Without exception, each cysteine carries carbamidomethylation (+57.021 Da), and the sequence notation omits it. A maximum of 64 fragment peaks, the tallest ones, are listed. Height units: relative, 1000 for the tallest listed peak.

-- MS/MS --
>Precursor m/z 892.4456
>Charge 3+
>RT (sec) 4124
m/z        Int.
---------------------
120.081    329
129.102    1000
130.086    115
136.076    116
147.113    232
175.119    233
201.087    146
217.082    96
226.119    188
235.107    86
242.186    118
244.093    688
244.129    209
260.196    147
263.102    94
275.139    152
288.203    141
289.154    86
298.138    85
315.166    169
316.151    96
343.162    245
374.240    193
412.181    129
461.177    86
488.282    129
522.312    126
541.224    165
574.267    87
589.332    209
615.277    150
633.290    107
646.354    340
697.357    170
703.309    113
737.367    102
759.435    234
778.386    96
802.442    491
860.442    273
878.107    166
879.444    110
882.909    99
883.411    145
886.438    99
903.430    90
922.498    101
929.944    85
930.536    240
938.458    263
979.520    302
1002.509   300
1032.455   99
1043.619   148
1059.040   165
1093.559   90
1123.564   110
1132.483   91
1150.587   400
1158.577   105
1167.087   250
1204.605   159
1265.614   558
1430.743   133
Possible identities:
  [+43.0058]-AEVSELKCGDLEEELKNVTNNLK	0.99
Matched intensity: 52%
Bonds covered: 16 of 22
From protein: Tropomyosin alpha-4 chain (TPM4, P67936)
Protein positions: 147-169
Neutral mass: 2674.315 Da
Order taken from the database: A1-E2, C8-D10, N17-V18
Peak labels:
y1	147.113
y2	260.196
y3	374.240
y4	488.282
y5	589.332
y7	802.442
y8	930.536
y9	1043.619
y9^2+	522.312
y12	1430.743
y16^2+	938.458
y17^2+	1002.509
y18^2+	1059.040
y19^2+	1123.564
y20^2+	1167.087
b2	244.093
b3	343.162
b10	1132.483
y1-H2O	129.102
y1-NH3	130.086
y2-H2O	242.186
y16-NH3^2+	929.944
y20-NH3^2+	1158.577
b4-H2O	412.181
b5-H2O	541.224
a3	315.166
p-H2O^3+	886.438
int(SE)	217.082
int(EVS-H2O)	298.138
int(EVS)	316.151

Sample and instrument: The specimen is from Homo sapiens. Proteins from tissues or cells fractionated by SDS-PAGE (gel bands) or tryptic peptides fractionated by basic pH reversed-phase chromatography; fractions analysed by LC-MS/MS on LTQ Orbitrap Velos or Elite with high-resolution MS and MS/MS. The sample: clinical group: histologically normal; time: adult; material: natural killer cells; extract: basic reversed-phase peptide fractionation; method: basic reversed-phase fractionation, LTQ Orbitrap Elite; fraction: 09. Peptides were generated by digestion with trypsin. The spectra were recorded with HCD fragmentation.